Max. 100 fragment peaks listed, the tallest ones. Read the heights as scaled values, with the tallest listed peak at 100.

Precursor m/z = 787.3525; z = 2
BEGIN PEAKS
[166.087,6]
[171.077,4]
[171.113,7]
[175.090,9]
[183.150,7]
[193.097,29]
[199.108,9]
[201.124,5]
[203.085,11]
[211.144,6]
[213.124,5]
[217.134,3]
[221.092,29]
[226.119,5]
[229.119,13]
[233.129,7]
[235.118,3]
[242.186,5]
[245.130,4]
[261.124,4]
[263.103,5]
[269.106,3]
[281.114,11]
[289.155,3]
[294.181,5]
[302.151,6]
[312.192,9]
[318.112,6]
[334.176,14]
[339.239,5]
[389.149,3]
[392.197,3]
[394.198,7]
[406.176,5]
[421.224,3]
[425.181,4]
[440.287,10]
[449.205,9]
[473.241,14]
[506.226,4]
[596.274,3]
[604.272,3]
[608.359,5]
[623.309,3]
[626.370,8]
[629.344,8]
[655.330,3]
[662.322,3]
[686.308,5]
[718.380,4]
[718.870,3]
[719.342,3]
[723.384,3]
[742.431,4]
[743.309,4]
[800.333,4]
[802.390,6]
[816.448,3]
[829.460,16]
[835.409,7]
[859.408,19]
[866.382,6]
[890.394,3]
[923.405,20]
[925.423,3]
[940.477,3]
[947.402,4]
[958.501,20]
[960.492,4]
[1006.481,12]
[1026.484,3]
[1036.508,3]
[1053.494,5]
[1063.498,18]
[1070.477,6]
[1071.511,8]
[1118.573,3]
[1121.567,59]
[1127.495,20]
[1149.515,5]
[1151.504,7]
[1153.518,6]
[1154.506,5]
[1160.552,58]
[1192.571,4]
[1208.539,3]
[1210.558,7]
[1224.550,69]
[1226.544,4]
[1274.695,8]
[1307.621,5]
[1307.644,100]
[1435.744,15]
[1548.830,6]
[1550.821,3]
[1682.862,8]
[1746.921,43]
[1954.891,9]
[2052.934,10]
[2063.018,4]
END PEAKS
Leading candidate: AMFPGFGGM(+15.99)RPGFEG (0.99)
Mods: oxidation on M9 | Elemental formula: C71H100N18O19S2 | Calculated monoisotopic mass: 1572.6854 Da | Precursor error: +3.2 ppm | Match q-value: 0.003 | Protein match: Ameloblastin (AMBN, Q9NP70) | Order not fixed by the main ion series: A1-M2, G8-M9, P11-G15
Annotated peaks: y12 1224.550; y12-CH4SO 1160.552; y11 1127.495; y9 923.405; y9-CH4SO 859.408; y11-CH4SO 1063.498; y10-CH4SO 1006.481; b2 203.085; a2 175.090; y8-CH4SO 802.390; y8 866.382; y10 1070.477; y13-CH4SO 1307.621; y13++ 686.308; y5 506.226; y8-NH3++ 425.181; y6 662.322

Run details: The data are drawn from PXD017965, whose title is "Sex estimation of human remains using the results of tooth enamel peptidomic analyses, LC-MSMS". The sample originates from Homo sapiens. The sample: material: tooth enamel (archaeological remains). Enzyme field: none; sample not digested. Spectra from Q Exactive.